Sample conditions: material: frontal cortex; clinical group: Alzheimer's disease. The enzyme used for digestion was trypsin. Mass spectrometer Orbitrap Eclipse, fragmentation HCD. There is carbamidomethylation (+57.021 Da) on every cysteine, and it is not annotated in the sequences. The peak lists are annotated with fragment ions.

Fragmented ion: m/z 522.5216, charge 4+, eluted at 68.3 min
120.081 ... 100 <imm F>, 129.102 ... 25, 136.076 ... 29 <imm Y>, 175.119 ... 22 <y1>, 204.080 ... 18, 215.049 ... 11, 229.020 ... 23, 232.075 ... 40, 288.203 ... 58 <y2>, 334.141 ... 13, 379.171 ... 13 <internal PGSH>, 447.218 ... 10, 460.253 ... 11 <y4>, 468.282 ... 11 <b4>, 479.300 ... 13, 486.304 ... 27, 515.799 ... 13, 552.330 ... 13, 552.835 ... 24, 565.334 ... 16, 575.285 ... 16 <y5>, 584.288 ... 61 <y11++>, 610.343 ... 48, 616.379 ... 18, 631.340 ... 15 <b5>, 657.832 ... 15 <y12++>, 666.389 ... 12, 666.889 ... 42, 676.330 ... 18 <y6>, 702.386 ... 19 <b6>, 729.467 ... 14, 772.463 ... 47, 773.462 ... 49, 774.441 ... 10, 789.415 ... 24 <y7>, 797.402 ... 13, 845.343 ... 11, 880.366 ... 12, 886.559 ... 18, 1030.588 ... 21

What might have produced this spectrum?
1. KEPLYAAFPGSHLTN(+0.98)GDLR	98%

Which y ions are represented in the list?
y1, y2, y4, y5, y6, y7, y11 and y12.